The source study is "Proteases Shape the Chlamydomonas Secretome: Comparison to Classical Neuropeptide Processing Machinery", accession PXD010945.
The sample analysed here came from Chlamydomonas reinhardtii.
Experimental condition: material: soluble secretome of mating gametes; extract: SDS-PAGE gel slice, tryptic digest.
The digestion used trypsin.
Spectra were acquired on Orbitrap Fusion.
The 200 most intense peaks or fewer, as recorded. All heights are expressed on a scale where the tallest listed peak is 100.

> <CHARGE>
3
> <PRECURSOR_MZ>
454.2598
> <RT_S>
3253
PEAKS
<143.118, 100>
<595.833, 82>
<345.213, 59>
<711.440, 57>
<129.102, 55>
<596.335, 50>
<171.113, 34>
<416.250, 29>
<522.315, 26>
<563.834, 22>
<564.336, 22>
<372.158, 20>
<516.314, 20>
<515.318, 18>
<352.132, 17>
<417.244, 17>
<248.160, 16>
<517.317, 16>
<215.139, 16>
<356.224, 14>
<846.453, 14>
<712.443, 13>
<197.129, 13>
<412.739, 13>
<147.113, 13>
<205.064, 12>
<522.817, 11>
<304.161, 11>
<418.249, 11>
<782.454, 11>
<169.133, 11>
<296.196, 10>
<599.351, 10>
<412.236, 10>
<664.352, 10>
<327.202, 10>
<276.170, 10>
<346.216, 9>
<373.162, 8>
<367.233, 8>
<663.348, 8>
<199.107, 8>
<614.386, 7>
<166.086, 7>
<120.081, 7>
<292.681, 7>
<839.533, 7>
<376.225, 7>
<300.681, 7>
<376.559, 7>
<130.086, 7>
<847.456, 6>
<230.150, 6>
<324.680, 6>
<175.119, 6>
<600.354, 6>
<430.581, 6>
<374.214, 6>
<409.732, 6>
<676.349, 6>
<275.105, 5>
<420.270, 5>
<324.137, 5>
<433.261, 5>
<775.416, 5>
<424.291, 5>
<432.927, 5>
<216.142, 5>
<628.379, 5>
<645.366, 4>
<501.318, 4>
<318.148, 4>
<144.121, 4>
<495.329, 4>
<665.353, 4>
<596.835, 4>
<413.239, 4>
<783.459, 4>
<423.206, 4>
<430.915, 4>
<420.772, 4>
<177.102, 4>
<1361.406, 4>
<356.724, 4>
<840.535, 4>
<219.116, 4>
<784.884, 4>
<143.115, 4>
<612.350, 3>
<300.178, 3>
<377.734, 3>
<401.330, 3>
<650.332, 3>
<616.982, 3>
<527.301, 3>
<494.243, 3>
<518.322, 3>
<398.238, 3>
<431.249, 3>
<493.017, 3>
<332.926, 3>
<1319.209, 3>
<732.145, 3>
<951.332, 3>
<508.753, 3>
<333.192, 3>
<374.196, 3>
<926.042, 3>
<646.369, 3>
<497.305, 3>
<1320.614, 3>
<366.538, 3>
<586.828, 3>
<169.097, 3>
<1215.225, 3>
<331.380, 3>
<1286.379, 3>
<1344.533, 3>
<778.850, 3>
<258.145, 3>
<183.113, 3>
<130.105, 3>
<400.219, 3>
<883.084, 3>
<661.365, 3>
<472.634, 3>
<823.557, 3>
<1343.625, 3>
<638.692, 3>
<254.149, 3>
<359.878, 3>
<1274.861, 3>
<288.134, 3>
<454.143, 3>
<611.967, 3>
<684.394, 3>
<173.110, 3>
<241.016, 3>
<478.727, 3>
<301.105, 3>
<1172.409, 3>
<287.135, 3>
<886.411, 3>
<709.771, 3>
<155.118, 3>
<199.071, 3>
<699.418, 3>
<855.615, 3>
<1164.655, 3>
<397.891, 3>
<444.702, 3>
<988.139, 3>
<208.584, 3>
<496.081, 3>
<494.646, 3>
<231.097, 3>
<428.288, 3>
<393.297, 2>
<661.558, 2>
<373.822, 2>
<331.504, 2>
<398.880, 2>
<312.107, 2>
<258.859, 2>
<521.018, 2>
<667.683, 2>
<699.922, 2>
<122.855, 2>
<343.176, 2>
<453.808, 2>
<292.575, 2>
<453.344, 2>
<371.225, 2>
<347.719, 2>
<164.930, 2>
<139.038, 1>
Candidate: AVM(+15.99)GFKPVVAPTK
Estimated probability: 0.99
Elemental formula: C63H105N15O16S; Error: -0.6 ppm; Bond coverage: 11 of 12; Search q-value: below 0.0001; Protein match: Glycine--tRNA ligase (CHLRE_05g233800v5, A0A2K3DRT1); Position in protein: 563-575
Explained peaks: a2 143.12, y11++ 595.83, y3 345.21, y7 711.44, y1-H2O 129.10, y11++ isotope 596.34, b2 171.11, y4 416.25, y10++ 522.32, y11-CH4SO++ 563.83, y11-CH4SO++ isotope 564.34, y5 515.32, int(M(+15.99)GF) 352.13, y2 248.16, y7++ 356.22, b8 846.45, y7 isotope 712.44, int(PV) 197.13, y1 147.11, int(M(+15.99)G) 205.06, y10++ isotope 522.82, b8-CH4SO 782.45, int(PV-CO) 169.13, int(PVV) 296.20, y3-H2O 327.20, int(FK) 276.17, y3 isotope 346.22, int(PVVA) 367.23, int(PT) 199.11, y6 614.39, imm F 120.08, y8 839.53, y1-NH3 130.09, b8 isotope 847.46, y2-H2O 230.15, y12+++ 430.58, y8++ 420.27, precursor-CH4SO+++ isotope 433.26, int(KPVV) 424.29, precursor-CH4SO+++ 432.93, y12++ 645.37, b3 318.15, a2 isotope 144.12, y11++ 2nd isotope 596.84, b8-CH4SO isotope 783.46, y12+++ isotope 430.92, y8++ isotope 420.77, y7++ isotope 356.72, y8 isotope 840.54, b6 650.33, y4-H2O 398.24, y12+++ 2nd isotope 431.25, int(GFK) 333.19, b7++ 374.20, y5-H2O 497.31, y11-H2O++ 586.83, int(AP) 169.10, y1-H2O isotope 130.11, b3-CH4SO 254.15, y3++ 173.11